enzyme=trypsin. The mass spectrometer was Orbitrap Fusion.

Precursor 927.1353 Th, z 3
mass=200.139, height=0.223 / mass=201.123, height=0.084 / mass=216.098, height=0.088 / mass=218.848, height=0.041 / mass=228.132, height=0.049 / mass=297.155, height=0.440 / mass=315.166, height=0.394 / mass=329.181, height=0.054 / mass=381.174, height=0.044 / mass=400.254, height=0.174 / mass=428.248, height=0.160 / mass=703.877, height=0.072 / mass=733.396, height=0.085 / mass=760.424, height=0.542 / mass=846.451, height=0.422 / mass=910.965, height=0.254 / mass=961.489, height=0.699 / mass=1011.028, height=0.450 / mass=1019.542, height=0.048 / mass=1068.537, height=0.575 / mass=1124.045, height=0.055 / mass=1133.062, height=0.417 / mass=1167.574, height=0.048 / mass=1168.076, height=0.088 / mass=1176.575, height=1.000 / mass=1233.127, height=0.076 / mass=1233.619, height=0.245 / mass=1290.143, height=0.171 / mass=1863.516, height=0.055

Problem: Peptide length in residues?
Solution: Peptide length = 25 residues.

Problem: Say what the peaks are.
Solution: 733.396: y7; 703.877: y12++; 760.424: y13++; 846.451: y15++; 910.965: y16++; 961.489: y17++; 1011.028: y18++; 1068.537: y19++; 1133.062: y20++; 1176.575: y21++; 1233.127: y22++; 1290.143: y23++; 201.123: b2; 315.166: b3; 428.248: b4; 1019.542: y9-NH3; 1124.045: y20-H2O++; 1167.574: y21-H2O++; 1168.076: y21-NH3++; 297.155: b3-H2O; 400.254: a4; 200.139: int(NL-CO); 216.098: int(TN); 228.132: int(NL); 329.181: int(TNL)

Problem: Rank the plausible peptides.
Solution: VTNLSEDVTEGDLQELFRPFGAVSR (99%)

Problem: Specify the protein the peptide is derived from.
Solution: Eukaryotic translation initiation factor 3 subunit G (CHLRE_06g269450v5, A0A2K3DN75), residues 205 to 229.